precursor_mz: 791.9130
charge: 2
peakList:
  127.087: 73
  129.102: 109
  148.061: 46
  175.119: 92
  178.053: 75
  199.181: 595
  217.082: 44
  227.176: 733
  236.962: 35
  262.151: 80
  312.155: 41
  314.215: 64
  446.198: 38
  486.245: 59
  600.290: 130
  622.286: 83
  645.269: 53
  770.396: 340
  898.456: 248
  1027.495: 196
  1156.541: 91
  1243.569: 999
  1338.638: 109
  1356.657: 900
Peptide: IIISEEQGLNSHSR, 99%
Mods: none
Calculated mass: 1581.8111 Da
Mass error: +0.2 ppm
Intensity explained: 90%
Backbone bonds with an ion: 10 of 13
Stretches of unproven order: G8-L9, S11-H12
Peak annotations: 175.119: y1, 262.151: y2, 486.245: y4, 600.290: y5, 770.396: y7, 898.456: y8, 1027.495: y9, 1156.541: y10, 1243.569: y11, 622.286: y11(2+), 1356.657: y12, 227.176: b2, 1338.638: y12-H2O, 199.181: a2, 217.082: internal SE

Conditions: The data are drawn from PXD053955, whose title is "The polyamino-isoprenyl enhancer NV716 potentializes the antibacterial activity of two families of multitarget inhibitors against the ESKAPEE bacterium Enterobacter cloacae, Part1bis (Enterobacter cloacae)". The sample was taken from Enterobacter cloacae. Peptides were generated by digestion with trypsin. Recorded on Q Exactive Plus. Charge deconvolution was applied to those fragments whose charge was readable.